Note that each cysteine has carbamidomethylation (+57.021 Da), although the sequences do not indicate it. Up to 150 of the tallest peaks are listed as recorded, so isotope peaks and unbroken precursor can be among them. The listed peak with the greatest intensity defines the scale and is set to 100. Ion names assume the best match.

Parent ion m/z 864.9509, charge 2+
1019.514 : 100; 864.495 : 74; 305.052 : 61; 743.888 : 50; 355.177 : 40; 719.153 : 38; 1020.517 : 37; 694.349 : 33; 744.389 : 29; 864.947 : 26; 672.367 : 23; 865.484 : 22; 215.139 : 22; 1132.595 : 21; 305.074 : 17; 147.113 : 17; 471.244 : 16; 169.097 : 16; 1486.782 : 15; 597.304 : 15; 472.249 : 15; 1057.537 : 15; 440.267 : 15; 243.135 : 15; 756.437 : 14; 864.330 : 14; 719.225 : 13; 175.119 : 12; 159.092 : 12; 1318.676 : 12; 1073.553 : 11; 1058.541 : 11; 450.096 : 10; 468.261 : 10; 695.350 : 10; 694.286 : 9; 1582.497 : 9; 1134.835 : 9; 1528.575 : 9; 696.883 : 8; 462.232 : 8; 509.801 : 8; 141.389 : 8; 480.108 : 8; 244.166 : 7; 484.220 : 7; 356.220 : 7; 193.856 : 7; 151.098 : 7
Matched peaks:
  147.11 y1 +K
  672.37 y7
  1019.51 y10 +PLD[+21.9819]
  1132.60 y11 +I
  1318.68 y12 +W
  1486.78 y14 +PA
  743.89 y14^2
  243.14 b2 +EI
  597.30 b5 +PAW
  1057.54 b9
  215.14 a2
  864.95 p^2
  169.10 int. PA
  355.18 int. PAW
  468.26 int. IPAW
  159.09 imm(W)
  744.39 y14^2 M+1
  1020.52 y10 M+1
  1058.54 b9 M+1
Top candidate: EIPAWIPLDPAAANTK with a sodium ion in place of a proton (+21.982 Da) (unlocalised), tentative, 40%
Precursor neutral mass: 1727.887 Da

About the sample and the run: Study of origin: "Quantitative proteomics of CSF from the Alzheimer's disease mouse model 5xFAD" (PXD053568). Species of origin: Mus musculus. Proteolysis: trypsin. MS/MS on Q Exactive HF, fragmentation by HCD.